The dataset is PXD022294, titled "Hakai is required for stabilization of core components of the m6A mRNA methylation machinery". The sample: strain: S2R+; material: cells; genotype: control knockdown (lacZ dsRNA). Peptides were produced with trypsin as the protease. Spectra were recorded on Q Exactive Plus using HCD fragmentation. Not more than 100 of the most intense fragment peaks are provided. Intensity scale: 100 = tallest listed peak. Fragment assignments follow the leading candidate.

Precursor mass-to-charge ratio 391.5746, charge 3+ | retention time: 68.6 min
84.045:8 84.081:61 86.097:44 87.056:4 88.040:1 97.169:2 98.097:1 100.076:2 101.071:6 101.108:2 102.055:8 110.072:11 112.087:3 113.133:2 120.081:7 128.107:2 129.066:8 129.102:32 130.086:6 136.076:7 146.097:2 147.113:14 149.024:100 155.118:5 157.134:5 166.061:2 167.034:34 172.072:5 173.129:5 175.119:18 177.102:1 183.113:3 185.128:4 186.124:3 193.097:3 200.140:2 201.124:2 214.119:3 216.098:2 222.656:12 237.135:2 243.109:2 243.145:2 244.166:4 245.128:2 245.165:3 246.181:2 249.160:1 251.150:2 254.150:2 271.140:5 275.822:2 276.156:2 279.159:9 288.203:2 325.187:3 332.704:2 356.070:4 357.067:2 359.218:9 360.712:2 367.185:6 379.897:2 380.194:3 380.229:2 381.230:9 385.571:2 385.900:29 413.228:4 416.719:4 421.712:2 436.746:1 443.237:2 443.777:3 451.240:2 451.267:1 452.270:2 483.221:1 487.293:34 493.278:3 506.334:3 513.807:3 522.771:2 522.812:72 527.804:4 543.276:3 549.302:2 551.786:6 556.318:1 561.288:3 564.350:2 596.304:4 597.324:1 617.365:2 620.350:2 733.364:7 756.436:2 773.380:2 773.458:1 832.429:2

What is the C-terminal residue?
Arginine, symbol R.

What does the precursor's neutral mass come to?
It comes to 1171.702 Da, via (m/z − 1.00728) × 3.

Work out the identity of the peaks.
y1 +R 175.119 | y3^2 +IR 222.656 | y6 +SIE 773.458 | y7^2 +I 443.777 | y9^2 +AS 522.812 | b2 +KA 200.140 | b5 +SIS 487.293 | y4-NH3 556.318 | y6-NH3 756.436 | y9-H2O^2 513.807 | b2-NH3 183.113 | a1 101.108 | prec-H2O^3 385.571 | prec-NH3^3 385.900 | E-H2O immonium 84.045 | K-NH3 immonium 84.081 | L/I immonium 86.097 | E immonium 102.055 | R-NH3 immonium 112.087

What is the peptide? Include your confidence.
KASISIEIRR
Certainty: 99%

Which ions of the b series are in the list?
b2 and b5.

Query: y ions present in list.
y1, y3, y6, y7 and y9.

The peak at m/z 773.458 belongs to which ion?
m/z 773.458 corresponds to y6, i.e. the last 6 residues (SIEIRR), charge 1+.

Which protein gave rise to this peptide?
PNUTSDm protein (PNUTS, Q70HU3), residues 466 to 475.